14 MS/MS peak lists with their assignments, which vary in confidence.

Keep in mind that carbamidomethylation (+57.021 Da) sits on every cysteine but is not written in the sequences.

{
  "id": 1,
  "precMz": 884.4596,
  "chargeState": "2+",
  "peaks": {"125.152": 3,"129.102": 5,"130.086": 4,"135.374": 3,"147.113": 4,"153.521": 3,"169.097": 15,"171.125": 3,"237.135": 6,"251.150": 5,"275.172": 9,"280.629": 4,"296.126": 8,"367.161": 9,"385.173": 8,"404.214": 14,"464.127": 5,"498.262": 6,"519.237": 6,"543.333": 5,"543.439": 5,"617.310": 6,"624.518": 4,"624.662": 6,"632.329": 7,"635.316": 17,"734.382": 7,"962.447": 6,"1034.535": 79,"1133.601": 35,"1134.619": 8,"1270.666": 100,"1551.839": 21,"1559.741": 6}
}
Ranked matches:
- ESPAIHVSTTLLDEGAK, probability 99%
Peak identities: {"1270.666": "y12+", "1034.535": "y10+", "1133.601": "y11+", "1551.839": "y15+", "635.316": "b6+", "169.097": "int. PA", "404.214": "y4+", "275.172": "y3+", "367.161": "b4-H2O+", "296.126": "b3-H2O+", "385.173": "b4+", "632.329": "y6+", "734.382": "b7+", "237.135": "int. HV", "519.237": "y5+", "498.262": "b5+", "617.310": "b6-H2O+", "129.102": "y1-H2O+", "251.150": "int. IH", "130.086": "y1-NH3+", "147.113": "y1+"}

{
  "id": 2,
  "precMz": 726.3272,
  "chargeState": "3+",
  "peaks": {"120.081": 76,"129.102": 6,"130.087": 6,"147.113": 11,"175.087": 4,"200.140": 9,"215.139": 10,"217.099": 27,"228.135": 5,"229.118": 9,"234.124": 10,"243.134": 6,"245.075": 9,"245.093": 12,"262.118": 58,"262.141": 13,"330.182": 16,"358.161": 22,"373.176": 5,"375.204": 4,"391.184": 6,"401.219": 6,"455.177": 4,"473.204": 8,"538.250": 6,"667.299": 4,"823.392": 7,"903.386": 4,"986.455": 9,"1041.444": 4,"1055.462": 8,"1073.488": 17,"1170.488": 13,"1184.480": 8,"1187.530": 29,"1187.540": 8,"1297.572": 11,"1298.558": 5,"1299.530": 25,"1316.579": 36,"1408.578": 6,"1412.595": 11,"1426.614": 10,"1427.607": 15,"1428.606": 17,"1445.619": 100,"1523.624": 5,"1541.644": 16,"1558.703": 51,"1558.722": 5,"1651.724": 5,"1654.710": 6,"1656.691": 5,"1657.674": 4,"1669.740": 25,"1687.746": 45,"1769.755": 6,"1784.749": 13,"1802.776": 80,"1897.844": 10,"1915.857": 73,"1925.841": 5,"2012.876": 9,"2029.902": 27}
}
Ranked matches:
- FNLDEIEENSYREFEDK, probability 99%
Peak identities: {"1445.619": "y11+", "1802.776": "y14+", "120.081": "imm F", "1915.857": "b15+", "262.118": "b2+", "1558.703": "y12+", "1687.746": "y13+", "1316.579": "y10+", "1187.530": "y9+", "2029.902": "y16+", "1669.740": "y13-H2O+", "358.161": "int. LDE", "1073.488": "y8+", "1428.606": "y11-NH3+", "1427.607": "y11-H2O+", "262.141": "y2+", "1784.749": "y14-H2O+", "245.093": "b2-NH3+", "147.113": "y1+", "215.139": "int. EI-CO", "234.124": "a2+", "1897.844": "b15-H2O+", "200.140": "int. NL-CO", "245.075": "int. DE", "229.118": "int. LD", "986.455": "y7+", "2012.876": "b16-H2O+", "473.204": "b4-NH3+", "823.392": "y6+", "130.087": "y1-NH3+", "129.102": "y1-H2O+", "538.250": "y4+", "243.134": "int. EI", "1769.755": "b14-NH3+", "391.184": "y3+", "373.176": "y3-H2O+", "228.135": "int. NL", "1298.558": "y10-H2O+", "375.204": "b3+", "667.299": "y5+"}

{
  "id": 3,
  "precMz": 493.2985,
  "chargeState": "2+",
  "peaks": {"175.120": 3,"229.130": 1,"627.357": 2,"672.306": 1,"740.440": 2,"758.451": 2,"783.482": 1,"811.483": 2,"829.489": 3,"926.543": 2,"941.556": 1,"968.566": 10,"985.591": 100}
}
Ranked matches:
- RATAAVGLAR, probability 90%
Peak identities: {"985.591": "p+", "829.489": "y9+", "175.120": "y1+", "627.357": "b7+", "740.440": "b8+", "811.483": "b9+", "758.451": "y8+", "783.482": "a9+", "229.130": "y2-NH3+"}

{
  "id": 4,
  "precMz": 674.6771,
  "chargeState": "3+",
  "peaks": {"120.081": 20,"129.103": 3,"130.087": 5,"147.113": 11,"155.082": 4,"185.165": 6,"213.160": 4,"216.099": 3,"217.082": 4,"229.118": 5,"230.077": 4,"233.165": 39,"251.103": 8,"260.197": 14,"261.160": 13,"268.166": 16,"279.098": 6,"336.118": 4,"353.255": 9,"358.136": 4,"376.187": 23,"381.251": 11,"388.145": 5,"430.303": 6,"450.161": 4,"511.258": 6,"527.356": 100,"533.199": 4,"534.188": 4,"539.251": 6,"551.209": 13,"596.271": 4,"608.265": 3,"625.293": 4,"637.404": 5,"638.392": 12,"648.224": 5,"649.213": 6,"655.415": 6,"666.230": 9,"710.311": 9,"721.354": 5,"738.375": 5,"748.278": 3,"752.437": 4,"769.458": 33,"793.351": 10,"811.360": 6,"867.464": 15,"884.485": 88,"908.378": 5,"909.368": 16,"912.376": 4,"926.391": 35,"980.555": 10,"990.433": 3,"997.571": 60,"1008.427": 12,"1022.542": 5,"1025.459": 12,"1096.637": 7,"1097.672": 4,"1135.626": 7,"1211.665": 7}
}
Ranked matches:
- FIDYGNTDVLDNQPGLIK, probability 65%
- FIDYGNTDVLDNQPGLLK, probability 35%
Peak identities under the best match: {"527.356": "y5+", "884.485": "y8+", "997.571": "y9+", "233.165": "a2+", "926.391": "b8+", "769.458": "y7+", "376.187": "b3+", "120.081": "imm F", "268.166": "int. PGL", "909.368": "b8-NH3+", "867.464": "y8-NH3+", "260.197": "y2+", "261.160": "b2+", "638.392": "y6-NH3+", "1025.459": "b9+", "1008.427": "b9-NH3+", "147.113": "y1+", "381.251": "int. PGLI", "793.351": "b7-H2O+", "710.311": "b6+", "251.103": "int. DY-CO", "1096.637": "y10+", "1211.665": "y11+", "511.258": "a4+", "811.360": "b7+", "655.415": "y6+", "539.251": "b4+", "185.165": "int. VL-CO", "430.303": "y4+", "279.098": "int. DY", "908.378": "b8-H2O+", "229.118": "int. ID", "130.087": "y1-NH3+", "388.145": "int. GNTD", "155.082": "int. PG", "596.271": "b5+", "213.160": "int. VL", "336.118": "int. DYG", "358.136": "int. DNQ", "217.082": "int. TD", "752.437": "y7-NH3+", "450.161": "int. DYGN", "230.077": "int. DN", "129.103": "y1-H2O+", "216.099": "int. NT"}

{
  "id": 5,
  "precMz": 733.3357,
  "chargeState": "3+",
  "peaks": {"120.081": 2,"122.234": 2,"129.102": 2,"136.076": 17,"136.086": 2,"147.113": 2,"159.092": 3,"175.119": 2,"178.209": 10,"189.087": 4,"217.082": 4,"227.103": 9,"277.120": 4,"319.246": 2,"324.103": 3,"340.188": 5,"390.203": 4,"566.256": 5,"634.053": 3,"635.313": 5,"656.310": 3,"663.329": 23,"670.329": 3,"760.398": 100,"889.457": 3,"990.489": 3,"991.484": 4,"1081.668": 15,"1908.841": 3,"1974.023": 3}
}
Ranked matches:
- SEPELVTEYCTEPPVEYR, probability 90%
Peak identities: {"760.398": "y6+", "136.076": "imm Y", "227.103": "int. EP", "340.188": "int. PEL", "217.082": "b2+", "189.087": "a2+", "990.489": "y8+", "324.103": "int. YC", "175.119": "y1+"}

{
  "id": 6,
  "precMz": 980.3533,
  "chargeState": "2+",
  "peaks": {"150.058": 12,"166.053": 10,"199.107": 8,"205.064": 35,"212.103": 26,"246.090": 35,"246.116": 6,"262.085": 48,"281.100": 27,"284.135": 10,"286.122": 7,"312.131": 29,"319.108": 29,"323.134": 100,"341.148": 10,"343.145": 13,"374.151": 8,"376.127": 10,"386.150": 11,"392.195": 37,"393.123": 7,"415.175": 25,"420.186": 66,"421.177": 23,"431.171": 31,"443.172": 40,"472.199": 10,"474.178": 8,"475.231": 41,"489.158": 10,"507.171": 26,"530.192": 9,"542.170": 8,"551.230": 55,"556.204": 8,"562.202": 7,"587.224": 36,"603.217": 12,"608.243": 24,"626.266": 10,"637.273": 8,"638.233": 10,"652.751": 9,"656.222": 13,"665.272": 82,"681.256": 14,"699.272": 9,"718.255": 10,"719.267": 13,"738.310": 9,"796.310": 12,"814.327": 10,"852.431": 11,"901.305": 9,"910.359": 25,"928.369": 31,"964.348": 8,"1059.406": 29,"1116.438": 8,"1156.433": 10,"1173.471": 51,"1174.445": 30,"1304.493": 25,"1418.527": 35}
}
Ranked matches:
- EPNPMGGMGGMGGMGGM[+15.9949]GGMM, probability 95%
Peak identities: {"323.134": "b3-H2O+", "665.272": "b7-H2O+", "420.186": "b4-H2O+", "551.230": "b5-H2O+", "1173.471": "b13+", "262.085": "int. GGM[+15.9949]", "246.090": "int. MGG", "205.064": "int. GM[+15.9949]", "1418.527": "b16+", "928.369": "b10+", "1059.406": "b11+", "319.108": "int. GGM[+15.9949]G", "281.100": "y2+", "212.103": "int. PN", "910.359": "b10-H2O+", "1304.493": "b14+", "608.243": "b6-H2O+", "421.177": "b4-NH3+", "656.222": "y7+", "343.145": "int. NPM", "150.058": "y1+", "796.310": "b8-H2O+", "626.266": "b6+", "814.327": "b8+", "341.148": "b3+", "1156.433": "b13-NH3+", "901.305": "y10+", "1116.438": "b12+", "199.107": "a2+", "542.170": "y5+", "286.122": "int. PMG"}

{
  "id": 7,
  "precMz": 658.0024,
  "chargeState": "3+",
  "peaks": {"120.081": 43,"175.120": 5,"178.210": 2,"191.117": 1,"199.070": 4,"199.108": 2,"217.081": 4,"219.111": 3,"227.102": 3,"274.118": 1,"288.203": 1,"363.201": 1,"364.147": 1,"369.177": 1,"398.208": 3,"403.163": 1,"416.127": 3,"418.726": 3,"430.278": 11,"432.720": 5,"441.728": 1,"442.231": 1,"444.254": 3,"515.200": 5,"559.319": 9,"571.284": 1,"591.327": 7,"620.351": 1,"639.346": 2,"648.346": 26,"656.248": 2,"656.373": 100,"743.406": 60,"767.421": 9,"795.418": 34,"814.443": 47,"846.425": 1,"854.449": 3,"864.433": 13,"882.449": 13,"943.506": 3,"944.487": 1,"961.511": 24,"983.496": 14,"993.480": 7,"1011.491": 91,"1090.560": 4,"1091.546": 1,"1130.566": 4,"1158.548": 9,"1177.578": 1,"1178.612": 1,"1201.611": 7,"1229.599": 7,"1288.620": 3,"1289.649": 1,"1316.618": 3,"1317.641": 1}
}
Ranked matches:
- RVSTFGFSEFASPEAALR, probability 99%
Peak identities: {"656.373": "y6+", "1011.491": "b9+", "743.406": "y7+", "814.443": "y8+", "120.081": "b2-NH3++", "795.418": "b7+", "648.346": "b6+", "961.511": "y9+", "983.496": "a9+", "882.449": "b8+", "864.433": "b8-H2O+", "430.278": "y4+", "559.319": "y5+", "767.421": "a7+", "1158.548": "b10+", "993.480": "b9-H2O+", "591.327": "b5+", "1229.599": "b11+", "432.720": "b8-H2O++", "175.120": "y1+", "217.081": "int. SE", "1090.560": "y10+", "1130.566": "a10+", "199.070": "int. SE-H2O", "943.506": "y9-H2O+", "854.449": "a8+", "444.254": "b4+", "1316.618": "b12+", "227.102": "int. PE", "398.208": "b7++", "219.111": "int. FA", "199.108": "int. PE-CO", "639.346": "y6-NH3+", "191.117": "int. FA-CO", "369.177": "int. PEAA", "442.231": "b8++ 13C", "441.728": "b8++", "288.203": "y2+", "363.201": "y7-H2O++", "620.351": "a6+", "944.487": "y9-NH3+", "1177.578": "y11+"}

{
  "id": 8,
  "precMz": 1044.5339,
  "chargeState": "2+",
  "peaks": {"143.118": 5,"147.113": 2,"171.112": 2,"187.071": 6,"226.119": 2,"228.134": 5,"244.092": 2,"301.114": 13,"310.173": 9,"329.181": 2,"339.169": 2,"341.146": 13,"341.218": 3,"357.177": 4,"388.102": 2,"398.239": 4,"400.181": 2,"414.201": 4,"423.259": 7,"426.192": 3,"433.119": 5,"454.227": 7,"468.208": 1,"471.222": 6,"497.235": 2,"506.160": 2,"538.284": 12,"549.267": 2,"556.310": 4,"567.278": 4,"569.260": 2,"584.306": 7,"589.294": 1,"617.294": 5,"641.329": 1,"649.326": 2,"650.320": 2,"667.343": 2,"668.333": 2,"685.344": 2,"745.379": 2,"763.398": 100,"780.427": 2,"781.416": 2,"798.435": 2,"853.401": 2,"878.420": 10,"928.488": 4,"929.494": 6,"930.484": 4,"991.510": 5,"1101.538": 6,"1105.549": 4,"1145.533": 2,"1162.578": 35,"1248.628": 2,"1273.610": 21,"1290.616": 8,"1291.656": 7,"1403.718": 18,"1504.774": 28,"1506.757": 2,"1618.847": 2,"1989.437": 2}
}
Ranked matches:
- AVGENITLQGNLDPQDLYK, probability 99%
Peak identities: {"763.398": "y6+", "1162.578": "y10+", "1504.774": "y13+", "1273.610": "y11-NH3+", "1403.718": "y12+", "341.146": "int. DPQ", "301.114": "int. GEN", "538.284": "y4+", "878.420": "y7+", "310.173": "y2+", "1290.616": "y11+", "584.306": "b6+", "423.259": "y3+", "454.227": "int. LDPQ", "187.071": "int. GE", "471.222": "b5+", "228.134": "b3+", "143.118": "a2+", "617.294": "int. PQDLY", "991.510": "y8+", "1105.549": "y9+", "567.278": "b6-NH3+", "357.177": "b4+", "556.310": "a6+", "668.333": "b7-NH3+", "798.435": "b8+", "400.181": "int. VGEN", "329.181": "a4+", "780.427": "b8-H2O+", "226.119": "int. PQ", "147.113": "y1+", "667.343": "b7-H2O+", "1145.533": "y10-NH3+", "745.379": "y6-H2O+", "171.112": "b2+", "244.092": "int. EN", "685.344": "b7+", "339.169": "b4-H2O+", "649.326": "y5-NH3+", "781.416": "b8-NH3+"}

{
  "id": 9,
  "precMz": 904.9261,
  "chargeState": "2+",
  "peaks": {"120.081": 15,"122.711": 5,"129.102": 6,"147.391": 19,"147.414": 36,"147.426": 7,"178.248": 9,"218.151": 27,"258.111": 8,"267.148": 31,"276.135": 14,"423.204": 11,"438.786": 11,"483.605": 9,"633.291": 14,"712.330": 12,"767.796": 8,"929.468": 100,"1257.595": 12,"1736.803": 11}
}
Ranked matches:
- FFQEVNDPAKNDADAK, probability 90%
Peak identities: {"929.468": "y9+", "267.148": "a2+", "218.151": "y2+", "120.081": "imm F", "276.135": "int. FQ", "633.291": "y6+", "1257.595": "y12+", "423.204": "b3+", "258.111": "int. QE", "129.102": "y1-H2O+"}

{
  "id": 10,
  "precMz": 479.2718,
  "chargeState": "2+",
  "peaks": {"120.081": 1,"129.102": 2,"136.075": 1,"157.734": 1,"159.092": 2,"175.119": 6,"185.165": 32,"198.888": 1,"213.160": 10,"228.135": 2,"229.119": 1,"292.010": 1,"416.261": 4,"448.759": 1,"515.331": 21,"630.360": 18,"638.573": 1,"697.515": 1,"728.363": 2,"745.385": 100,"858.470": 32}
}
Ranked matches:
- VLDDVQLR, probability 99%
Peak identities: {"745.385": "y6+", "185.165": "a2+", "858.470": "y7+", "515.331": "y4+", "630.360": "y5+", "213.160": "b2+", "175.119": "y1+", "416.261": "y3+", "728.363": "y6-NH3+", "228.135": "int. VQ", "229.119": "int. LD"}

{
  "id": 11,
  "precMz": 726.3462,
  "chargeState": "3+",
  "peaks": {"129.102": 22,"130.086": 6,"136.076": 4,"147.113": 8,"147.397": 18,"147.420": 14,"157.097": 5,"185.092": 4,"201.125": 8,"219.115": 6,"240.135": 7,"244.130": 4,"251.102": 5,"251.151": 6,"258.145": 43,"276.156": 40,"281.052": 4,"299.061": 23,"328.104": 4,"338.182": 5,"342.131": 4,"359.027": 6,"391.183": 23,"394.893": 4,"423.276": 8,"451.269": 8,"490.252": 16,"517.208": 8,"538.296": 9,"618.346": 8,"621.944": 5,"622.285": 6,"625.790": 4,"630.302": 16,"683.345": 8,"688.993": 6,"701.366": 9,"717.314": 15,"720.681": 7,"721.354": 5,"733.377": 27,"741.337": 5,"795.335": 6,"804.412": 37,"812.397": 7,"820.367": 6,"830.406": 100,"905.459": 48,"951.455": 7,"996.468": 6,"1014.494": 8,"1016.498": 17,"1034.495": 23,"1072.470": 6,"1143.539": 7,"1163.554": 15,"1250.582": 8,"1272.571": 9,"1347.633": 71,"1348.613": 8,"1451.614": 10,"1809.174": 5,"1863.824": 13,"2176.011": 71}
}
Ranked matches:
- LSLHSYEPSEETADKVDEK, probability 99%
Peak identities: {"830.406": "b7+", "1347.633": "y12+", "905.459": "y8+", "258.145": "y2-H2O+", "276.156": "y2+", "804.412": "y7+", "733.377": "y6+", "1034.495": "y9+", "391.183": "y3+", "129.102": "y1-H2O+", "1016.498": "y9-H2O+", "490.252": "y4+", "1163.554": "y10+", "1863.824": "y16+", "1272.571": "b11+", "701.366": "b6+", "538.296": "b5+", "147.113": "y1+", "517.208": "int. HSYE", "1250.582": "y11+", "451.269": "b4+", "618.346": "y5+", "423.276": "a4+", "201.125": "b2+", "1014.494": "b9+", "683.345": "b6-H2O+", "720.681": "p-NH3+++", "812.397": "b7-H2O+", "1143.539": "b10+", "951.455": "b17++", "130.086": "y1-NH3+", "996.468": "b9-H2O+", "251.151": "int. LH", "820.367": "y14++", "251.102": "int. SY", "338.182": "int. SLH", "157.097": "int. PS-CO", "621.944": "y16+++", "625.790": "y11++", "136.076": "imm Y", "244.130": "int. DK", "185.092": "int. PS"}

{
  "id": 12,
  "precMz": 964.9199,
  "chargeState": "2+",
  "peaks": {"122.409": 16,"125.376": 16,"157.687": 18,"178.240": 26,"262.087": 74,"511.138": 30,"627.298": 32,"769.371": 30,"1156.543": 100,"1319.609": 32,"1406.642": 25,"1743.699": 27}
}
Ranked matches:
- TCNFSYSATQAAYTTDK, probability 90%
Peak identities: {"1156.543": "y11+", "262.087": "b2+", "627.298": "y5+", "1319.609": "y12+", "769.371": "y7+", "1406.642": "y13+"}

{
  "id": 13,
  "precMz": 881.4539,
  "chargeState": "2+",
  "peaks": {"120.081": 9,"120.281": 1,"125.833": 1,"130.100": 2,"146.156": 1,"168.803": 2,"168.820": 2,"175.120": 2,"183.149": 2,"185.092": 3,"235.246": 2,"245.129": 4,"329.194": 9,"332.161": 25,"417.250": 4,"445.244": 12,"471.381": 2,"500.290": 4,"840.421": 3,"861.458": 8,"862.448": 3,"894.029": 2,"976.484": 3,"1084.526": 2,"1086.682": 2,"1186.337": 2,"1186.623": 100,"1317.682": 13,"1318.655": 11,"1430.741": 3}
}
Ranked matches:
- SPFLMPIDNAFTVPGR, probability 99%
Peak identities: {"1186.623": "y11+", "332.161": "b3+", "445.244": "b4+", "329.194": "y3+", "120.081": "imm F", "861.458": "y8+", "417.250": "a4+", "245.129": "int. PF", "185.092": "b2+", "976.484": "y9+", "1430.741": "y13+", "175.120": "y1+"}

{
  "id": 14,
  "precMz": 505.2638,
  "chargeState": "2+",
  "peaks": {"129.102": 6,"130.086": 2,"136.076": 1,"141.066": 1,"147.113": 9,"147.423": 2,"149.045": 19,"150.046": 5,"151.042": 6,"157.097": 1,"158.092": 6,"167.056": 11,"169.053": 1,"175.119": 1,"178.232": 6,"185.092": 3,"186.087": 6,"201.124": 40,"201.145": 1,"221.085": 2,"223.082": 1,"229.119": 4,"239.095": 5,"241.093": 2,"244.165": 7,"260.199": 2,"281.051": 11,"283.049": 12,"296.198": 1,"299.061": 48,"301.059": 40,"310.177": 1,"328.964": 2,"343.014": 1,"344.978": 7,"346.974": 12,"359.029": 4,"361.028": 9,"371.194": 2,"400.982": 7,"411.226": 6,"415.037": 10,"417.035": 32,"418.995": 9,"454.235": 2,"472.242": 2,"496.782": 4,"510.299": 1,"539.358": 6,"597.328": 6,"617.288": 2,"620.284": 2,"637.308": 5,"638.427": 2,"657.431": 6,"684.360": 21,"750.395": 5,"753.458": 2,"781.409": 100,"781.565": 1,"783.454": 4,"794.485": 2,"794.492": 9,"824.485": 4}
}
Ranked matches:
- DIPSSVTYK, probability 99%
Peak identities: {"781.409": "y7+", "201.124": "a2+", "684.360": "y6+", "147.113": "y1+", "411.226": "y3+", "129.102": "y1-H2O+", "597.328": "y5+", "229.119": "b2+", "472.242": "int. PSSVT", "130.086": "y1-NH3+", "371.194": "int. PSSV", "136.076": "imm Y", "510.299": "y4+", "310.177": "y2+"}

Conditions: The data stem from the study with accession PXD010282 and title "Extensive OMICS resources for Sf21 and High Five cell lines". The study's record names Spodoptera frugiperda and Trichoplusia ni. Protease: trypsin. Fragment m/z values are singly charged equivalents where a charge could be assigned, and as recorded otherwise.